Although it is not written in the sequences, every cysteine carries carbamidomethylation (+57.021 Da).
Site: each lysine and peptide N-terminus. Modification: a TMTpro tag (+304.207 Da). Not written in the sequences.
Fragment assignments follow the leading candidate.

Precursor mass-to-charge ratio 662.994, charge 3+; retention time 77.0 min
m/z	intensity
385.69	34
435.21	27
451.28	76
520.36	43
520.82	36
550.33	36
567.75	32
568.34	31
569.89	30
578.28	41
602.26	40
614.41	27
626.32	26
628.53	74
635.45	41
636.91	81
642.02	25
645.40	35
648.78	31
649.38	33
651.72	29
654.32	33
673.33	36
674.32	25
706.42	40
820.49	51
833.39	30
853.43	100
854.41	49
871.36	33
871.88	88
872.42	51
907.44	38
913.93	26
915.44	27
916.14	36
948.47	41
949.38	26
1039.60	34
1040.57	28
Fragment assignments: 602.26 (y5), 673.33 (y6 +A), 820.49 (y7 +M(ox)), 948.47 (y8 +Q), 567.75 (y9^2+ +W), 578.28 (b3 +TGD), 706.42 (b4 +Q), 853.43 (b5 +F), 1039.60 (b6 +W), 871.88 (b12^2+), 435.21 (a2), 550.33 (a3), 854.41 (b5 isotope), 949.38 (y8 isotope), 1040.57 (b6 isotope)
ID: TGDQFWQM(ox)ADQLAR (confident, 99%)
Matched intensity: 41%; Cleavages seen: 8 of 13; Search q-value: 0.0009; Protein: Pyruvate dehydrogenase E1 component (KY5_2447, A0A291Q7I9); Residues the ladder does not order: T1-D3, D10-L12, A13-R14

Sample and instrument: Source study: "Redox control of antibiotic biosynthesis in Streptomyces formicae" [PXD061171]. The sample was taken from Streptomyces formicae. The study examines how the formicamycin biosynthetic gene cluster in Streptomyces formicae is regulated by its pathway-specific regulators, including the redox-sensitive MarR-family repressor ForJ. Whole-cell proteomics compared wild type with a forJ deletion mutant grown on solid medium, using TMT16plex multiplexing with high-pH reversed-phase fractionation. Experimental condition: material: whole-cell biomass; medium: SFM agar; time: 5 days growth. Peptides were produced with trypsin as the protease. Fragment spectra were generated by CID and measured on Orbitrap Eclipse. Fragment tolerance: 0.5 m/z.